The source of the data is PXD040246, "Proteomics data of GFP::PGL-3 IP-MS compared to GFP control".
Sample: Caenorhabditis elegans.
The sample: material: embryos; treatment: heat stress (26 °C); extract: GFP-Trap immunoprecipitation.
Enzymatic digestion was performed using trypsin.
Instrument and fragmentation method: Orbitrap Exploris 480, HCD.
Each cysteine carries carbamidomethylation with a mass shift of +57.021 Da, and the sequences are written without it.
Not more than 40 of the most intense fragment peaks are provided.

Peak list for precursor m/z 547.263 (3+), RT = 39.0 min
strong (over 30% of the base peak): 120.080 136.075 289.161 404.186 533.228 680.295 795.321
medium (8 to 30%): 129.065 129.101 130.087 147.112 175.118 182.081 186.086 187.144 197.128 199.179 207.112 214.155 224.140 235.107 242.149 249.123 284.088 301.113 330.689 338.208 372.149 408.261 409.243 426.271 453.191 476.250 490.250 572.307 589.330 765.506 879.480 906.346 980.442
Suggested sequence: QILAYAGQDFEDNR (high, 99%)
Elemental formula: C71H106N20O25 | Intensity explained: 78% | Protein's organism: Caenorhabditis elegans | Precursor neutral mass: 1638.767 Da | Order not shown by the fragments: Q1-I2, L3-A4, A6-Q8
Annotated peaks:
| m/z | ion |
|---|---|
| 175.118 | y1+ |
| 289.161 | y2+ |
| 404.186 | y3+ |
| 533.228 | y4+ |
| 680.295 | y5+ |
| 795.321 | y6+ |
| 242.149 | b2+ |
| 426.271 | b4+ |
| 589.330 | b5+ |
| 906.346 | y7-NH3+ |
| 453.191 | y7-H2O++ |
| 224.140 | b2-H2O+ |
| 338.208 | b3-NH3+ |
| 408.261 | b4-H2O+ |
| 409.243 | b4-NH3+ |
| 572.307 | b5-NH3+ |
| 214.155 | a2+ |
| 129.065 | int AG |
| 186.086 | int GQ |
| 207.112 | int AY-CO |
| 235.107 | int AY |
| 301.113 | int GQD |
| 372.149 | int AGQD |
| 120.080 | Imm-F |
| 136.075 | Imm-Y |